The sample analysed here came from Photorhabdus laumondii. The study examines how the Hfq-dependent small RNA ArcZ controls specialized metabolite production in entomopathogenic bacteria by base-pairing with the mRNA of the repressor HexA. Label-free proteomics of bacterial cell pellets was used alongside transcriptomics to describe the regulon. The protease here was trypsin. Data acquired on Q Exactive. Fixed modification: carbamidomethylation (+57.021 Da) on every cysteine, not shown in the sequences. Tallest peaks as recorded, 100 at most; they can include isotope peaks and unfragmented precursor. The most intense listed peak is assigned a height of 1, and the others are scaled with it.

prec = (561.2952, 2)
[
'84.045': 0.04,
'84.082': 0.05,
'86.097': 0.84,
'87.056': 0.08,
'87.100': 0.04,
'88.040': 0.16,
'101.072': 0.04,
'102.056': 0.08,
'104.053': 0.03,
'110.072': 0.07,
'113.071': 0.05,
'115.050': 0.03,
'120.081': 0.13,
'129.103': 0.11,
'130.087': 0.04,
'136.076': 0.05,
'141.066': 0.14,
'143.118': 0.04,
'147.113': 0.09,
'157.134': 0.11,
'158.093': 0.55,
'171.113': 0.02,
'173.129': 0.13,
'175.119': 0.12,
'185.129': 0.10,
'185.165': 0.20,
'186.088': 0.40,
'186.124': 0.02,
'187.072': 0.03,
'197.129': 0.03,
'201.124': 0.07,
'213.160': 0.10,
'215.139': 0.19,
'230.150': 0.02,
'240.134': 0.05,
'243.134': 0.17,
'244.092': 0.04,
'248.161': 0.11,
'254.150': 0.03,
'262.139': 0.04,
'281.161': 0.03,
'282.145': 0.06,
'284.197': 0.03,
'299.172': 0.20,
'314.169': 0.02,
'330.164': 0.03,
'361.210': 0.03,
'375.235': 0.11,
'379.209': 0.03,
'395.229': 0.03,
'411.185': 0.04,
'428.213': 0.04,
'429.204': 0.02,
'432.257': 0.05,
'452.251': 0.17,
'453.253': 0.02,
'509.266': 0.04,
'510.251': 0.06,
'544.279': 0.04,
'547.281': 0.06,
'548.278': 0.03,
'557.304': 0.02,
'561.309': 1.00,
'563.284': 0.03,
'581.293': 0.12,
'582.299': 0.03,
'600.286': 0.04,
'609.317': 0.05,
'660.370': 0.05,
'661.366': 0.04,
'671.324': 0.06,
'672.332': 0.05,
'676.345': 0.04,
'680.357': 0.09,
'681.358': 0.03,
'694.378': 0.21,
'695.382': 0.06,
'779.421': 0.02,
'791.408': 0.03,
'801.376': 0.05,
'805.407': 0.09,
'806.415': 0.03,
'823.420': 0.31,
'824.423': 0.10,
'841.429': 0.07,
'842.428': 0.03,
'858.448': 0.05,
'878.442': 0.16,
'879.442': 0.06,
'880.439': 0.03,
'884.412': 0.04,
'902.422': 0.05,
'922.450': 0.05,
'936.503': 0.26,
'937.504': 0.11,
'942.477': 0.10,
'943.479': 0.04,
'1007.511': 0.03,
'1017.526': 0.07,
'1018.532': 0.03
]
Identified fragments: L/I immonium (86.097), a2 (158.093), b2 (186.088), y7 (823.420), y8 (936.503), y6 (694.378), b3 (299.172), internal LE-CO (215.139), y4 (452.251), internal LE (243.134), F immonium (120.081), y5 (581.293), y8 iso1 (937.504), internal AL-CO (157.134), y2 (248.161), y1-H2O (129.103), y7 iso1 (824.423), internal AL (185.129), y7-H2O (805.407), y1 (147.113), a1 (87.056), E immonium (102.056), y6 iso1 (695.382), b3-NH3 (282.145), K-NH3 immonium (84.082), b4 (428.213), E-H2O immonium (84.045), L/I immonium iso1 (87.100), y1-NH3 (130.087), b4-NH3 (411.185), y3 (395.229), b3-H2O (281.161), internal EG (187.072), y5 iso1 (582.299), y7-H2O iso1 (806.415), y5-H2O (563.284), internal ALE (314.169), y4 iso1 (453.253), internal ELEG (429.204), y2-H2O (230.150)
First choice: NALELEGFTK [99%]
Mods: none
Theoretical neutral mass: 1120.5764 Da
Explained intensity: 54%
Cleavages seen: 8 of 9
Measured neutral mass: 1120.576 Da
Stretches of unproven order: N1-A2